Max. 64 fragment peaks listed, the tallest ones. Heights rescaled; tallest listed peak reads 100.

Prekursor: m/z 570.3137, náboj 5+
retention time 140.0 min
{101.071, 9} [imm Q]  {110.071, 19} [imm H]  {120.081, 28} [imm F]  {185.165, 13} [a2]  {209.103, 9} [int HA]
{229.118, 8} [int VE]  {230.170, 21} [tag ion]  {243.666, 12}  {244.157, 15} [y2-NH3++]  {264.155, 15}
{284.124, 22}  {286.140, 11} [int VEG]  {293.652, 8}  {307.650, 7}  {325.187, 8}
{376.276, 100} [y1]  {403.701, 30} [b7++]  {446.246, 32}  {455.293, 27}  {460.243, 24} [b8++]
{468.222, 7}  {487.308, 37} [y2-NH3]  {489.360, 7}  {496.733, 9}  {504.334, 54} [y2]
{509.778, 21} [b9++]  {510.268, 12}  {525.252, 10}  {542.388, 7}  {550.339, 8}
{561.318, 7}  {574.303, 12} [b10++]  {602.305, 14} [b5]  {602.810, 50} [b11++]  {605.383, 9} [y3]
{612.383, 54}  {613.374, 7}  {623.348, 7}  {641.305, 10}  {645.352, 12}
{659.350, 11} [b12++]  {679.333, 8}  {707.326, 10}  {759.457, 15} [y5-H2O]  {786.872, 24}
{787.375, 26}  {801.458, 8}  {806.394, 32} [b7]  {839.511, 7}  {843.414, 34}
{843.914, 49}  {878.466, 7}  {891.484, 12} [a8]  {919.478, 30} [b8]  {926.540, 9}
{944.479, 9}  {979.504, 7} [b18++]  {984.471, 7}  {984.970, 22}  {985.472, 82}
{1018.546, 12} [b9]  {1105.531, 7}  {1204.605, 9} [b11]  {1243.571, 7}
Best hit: VIHDHFGIVEGLMTTVHAITATQK[+229.1629], probability 90%
Modifications: a TMT 6/10/11-plex tag on K24; Calculated mass: 2846.5316 Da; Mass error: +0.2 ppm; Matched intensity: 50%; Backbone bonds with an ion: 11 of 23; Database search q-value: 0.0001; Source protein: Glyceraldehyde-3-phosphate dehydrogenase (GAPDH, Q9N2D5); Position in protein: 161-184; Species: Felis catus; Observed mass: 2846.532 Da; Residues whose order the peaks leave open: V1-H5, F6-G7, M13-A18, I19-A21

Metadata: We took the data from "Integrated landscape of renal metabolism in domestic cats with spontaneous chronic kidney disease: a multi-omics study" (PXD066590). The sample was prepared from Felis catus. Protease used: trypsin. The data come from Orbitrap Fusion Lumos.